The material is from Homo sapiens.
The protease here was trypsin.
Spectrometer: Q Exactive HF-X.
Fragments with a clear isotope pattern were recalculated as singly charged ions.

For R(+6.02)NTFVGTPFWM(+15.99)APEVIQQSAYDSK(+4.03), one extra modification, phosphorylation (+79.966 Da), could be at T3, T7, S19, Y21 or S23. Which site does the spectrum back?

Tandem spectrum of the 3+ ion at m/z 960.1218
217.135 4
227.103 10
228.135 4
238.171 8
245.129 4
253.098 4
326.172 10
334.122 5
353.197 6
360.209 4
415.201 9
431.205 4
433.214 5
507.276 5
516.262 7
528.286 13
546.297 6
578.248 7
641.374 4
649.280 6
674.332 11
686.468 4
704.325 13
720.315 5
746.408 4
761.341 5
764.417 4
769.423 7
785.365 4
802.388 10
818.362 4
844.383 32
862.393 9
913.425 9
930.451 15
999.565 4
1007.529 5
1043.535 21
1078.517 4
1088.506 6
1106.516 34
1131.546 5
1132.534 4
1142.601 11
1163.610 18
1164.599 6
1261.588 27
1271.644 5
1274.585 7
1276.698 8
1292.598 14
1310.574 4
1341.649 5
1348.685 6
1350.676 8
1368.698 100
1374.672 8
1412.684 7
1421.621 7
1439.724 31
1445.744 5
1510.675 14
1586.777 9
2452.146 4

The modification lies on T3, hence R(+6.02)NT(+79.97)FVGTPFWM(+15.99)APEVIQQSAYDSK(+4.03). There is a fit between b5 at 704.325 and b6 at 761.341 and T3, and none between b5 at 704.325 and b6 at 761.341 and T7. Putting the modification on T3 matches b9 at 1106.516, y12 at 1368.698 and y13 at 1439.724; putting it on S19 does not. On the basis of b9 at 1106.516, y12 at 1368.698 and y13 at 1439.724, the site that fits is T3, not Y21.

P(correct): 99%
Explained peaks:
ion	m/z
y12	1368.698
b9	1106.516
b7-H2O	844.383
y13	1439.724
y9	1043.535
y8	930.451
b10	1292.598
b12	1510.675
b5	704.325
y10	1142.601
y6	674.332
int PE	227.103
int PEV	326.172
y7	802.388
y8-NH3	913.425
b7	862.393
y14	1586.777
y12-H2O	1350.676
y2	238.171
b12-H3PO4	1412.684
b11-H2O	1421.621
int PFWM(+15.99)	578.248
b10-H2O	1274.585
y4	516.262
y3	353.197
b9-H2O	1088.506
int PFWM(+15.99)A	649.280
b4-H3PO4	507.276
int WM(+15.99)	334.122
b11^2	720.315
b11-H3PO4	1341.649
y11	1271.644
b6	761.341
a9	1078.517
b3-H3PO4	360.209
y7-NH3	785.365
b7-H3PO4	764.417
int PF-CO	217.135
int PF	245.129